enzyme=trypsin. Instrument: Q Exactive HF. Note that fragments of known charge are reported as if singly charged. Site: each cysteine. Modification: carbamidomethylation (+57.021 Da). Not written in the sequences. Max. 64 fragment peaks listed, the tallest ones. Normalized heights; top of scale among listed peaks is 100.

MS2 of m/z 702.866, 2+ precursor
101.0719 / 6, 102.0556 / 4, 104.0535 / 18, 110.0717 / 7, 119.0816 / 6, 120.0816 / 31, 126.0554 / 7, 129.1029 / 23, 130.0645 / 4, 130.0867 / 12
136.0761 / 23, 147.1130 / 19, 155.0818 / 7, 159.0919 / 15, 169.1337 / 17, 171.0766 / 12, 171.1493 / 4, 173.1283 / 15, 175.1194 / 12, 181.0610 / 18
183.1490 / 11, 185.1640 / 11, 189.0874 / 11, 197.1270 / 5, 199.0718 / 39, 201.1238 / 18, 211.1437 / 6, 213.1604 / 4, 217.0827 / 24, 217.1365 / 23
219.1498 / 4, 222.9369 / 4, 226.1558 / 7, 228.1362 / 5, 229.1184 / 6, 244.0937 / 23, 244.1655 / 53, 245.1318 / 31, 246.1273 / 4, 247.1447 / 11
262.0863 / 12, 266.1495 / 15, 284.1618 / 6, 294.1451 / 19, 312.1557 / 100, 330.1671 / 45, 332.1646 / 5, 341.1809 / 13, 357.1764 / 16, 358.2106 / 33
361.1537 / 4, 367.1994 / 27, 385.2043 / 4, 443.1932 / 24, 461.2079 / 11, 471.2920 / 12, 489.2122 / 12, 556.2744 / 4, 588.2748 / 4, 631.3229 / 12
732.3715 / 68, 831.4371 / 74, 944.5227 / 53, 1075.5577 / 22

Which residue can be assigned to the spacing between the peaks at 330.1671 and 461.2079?
The step is 131.0408; methionine (M) has residue mass 131.0405 and matches it.

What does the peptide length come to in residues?
Peptide length = 12 residues.

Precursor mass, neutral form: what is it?
Evaluating 2 × (m/z − 1.00728) gives 1403.717 Da.

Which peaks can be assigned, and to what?
a1 = 102.0556 | imm M = 104.0535 | y1-18 = 129.1029 | y1-17 = 130.0867 | y1 = 147.1130 | internal-SL-28 = 173.1283 | internal-LV-28 = 185.1640 | a2 = 189.0874 | b2-18 = 199.0718 | internal-SL = 201.1238 | internal-LV = 213.1604 | b2 = 217.0827 | internal-LM-28 = 217.1365 | y2-18 = 226.1558 | internal-LN = 228.1362 | y2 = 244.1655 | internal-LM = 245.1318 | internal-TC = 262.0863 | b3-18 = 312.1557 | b3 = 330.1671 | internal-SLM = 332.1646 | y3-17 = 341.1809 | y3 = 358.2106 | internal-VTC = 361.1537 | b4-18 = 443.1932 | b4 = 461.2079 | y4 = 471.2920 | internal-TCLN = 489.2122 | b5-18 = 556.2744 | y5 = 631.3229 | y6 = 732.3715 | y7 = 831.4371 | y8 = 944.5227 | y9 = 1075.5577

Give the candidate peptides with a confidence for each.
ESLMLVTCLNPK
ID confidence: 0.99
Not ruled out: none found